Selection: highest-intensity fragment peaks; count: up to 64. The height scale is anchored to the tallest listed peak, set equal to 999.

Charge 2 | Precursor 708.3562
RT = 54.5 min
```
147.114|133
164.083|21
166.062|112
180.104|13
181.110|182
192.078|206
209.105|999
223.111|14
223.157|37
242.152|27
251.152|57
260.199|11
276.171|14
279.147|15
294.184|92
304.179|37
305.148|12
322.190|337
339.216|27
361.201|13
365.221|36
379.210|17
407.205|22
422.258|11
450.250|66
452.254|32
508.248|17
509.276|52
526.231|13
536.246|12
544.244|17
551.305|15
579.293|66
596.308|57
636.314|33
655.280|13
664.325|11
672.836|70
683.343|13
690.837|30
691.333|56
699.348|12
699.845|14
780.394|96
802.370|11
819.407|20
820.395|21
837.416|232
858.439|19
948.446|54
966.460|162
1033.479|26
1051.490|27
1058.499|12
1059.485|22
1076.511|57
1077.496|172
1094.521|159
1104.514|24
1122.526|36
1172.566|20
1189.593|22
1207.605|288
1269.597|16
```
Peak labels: 147.114 is y1, 181.110 is a2, 209.105 is b2, 223.157 is int. HL-28, 242.152 is int. LQ, 251.152 is int. HL, 276.171 is y2-18, 294.184 is y2, 304.179 is b3-18, 322.190 is b3, 365.221 is y3, 379.210 is int. HLQ, 450.250 is b4, 452.254 is y4, 509.276 is y5, 579.293 is b5, 596.308 is y6, 636.314 is b6, 664.325 is y13-17^2, 672.836 is y13^2, 683.343 is y7, 699.348 is precursor-18^2, 699.845 is precursor-17^2, 780.394 is y8, 819.407 is y9-18, 820.395 is b8, 837.416 is y9, 948.446 is y10-18, 966.460 is y10, 1033.479 is b11-18, 1051.490 is b11, 1076.511 is y11-18, 1077.496 is y11-17, 1094.521 is y11, 1104.514 is b12-18, 1122.526 is b12, 1189.593 is y12-18, 1207.605 is y12, 1269.597 is b13
Best candidate: AHLQEGPSSGSAFK (high, 99%)
Modified residues: none | Elemental formula: C61H94N18O21 | Error: +9.7 ppm | Share of listed intensity explained: 84% | Bonds covered: 13 of 13 | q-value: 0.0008 | Order not shown by the fragments: none

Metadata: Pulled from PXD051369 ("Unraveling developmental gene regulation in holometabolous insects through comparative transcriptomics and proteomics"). The sample comes from Bombyx mori. The digest was prepared with trypsin. MS/MS on Orbitrap Exploris 480, fragmentation by HCD.